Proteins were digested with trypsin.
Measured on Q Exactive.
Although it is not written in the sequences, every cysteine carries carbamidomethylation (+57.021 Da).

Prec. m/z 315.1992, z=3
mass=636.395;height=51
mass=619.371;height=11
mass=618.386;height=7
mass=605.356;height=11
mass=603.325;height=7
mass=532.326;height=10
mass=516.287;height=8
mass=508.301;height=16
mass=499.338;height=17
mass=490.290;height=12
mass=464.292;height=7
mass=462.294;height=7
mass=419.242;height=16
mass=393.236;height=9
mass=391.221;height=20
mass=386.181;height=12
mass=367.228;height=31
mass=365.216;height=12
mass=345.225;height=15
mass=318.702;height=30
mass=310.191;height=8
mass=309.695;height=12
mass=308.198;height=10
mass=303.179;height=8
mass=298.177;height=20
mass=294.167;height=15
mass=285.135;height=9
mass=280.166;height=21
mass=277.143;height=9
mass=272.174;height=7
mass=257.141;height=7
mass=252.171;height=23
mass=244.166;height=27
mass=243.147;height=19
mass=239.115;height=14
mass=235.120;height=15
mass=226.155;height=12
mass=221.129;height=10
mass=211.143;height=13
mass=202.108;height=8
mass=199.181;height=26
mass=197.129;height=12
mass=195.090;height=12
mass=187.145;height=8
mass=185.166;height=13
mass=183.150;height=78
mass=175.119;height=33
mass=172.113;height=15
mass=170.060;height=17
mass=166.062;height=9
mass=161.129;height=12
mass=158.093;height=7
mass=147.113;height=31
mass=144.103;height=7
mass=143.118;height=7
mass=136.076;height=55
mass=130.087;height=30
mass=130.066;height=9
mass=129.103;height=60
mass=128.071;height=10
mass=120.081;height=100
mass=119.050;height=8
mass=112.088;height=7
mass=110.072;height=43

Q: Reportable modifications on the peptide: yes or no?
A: Modifications to report: none.

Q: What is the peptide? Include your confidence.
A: PLPHRVPK 98%

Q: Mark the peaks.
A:
110.072,imm(H)
112.088,imm(R-NH3)
129.103,y1-H2O
130.087,y1-NH3
147.113,y1
183.150,a2
211.143,b2
226.155,y2-H2O
244.166,y2
308.198,b3
310.191,y5-NH3²⁺
318.702,y5²⁺
367.228,y6²⁺
391.221,internal PHR
393.236,internal HRV
490.290,internal PHRV
499.338,y4
619.371,y5-NH3
636.395,y5

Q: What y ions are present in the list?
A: y1, y2, y4, y5 and y6.

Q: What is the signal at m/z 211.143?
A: The signal at m/z 211.143 is annotated b2: the first 2 residues (PL), charge 1+.

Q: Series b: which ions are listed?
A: b2 and b3.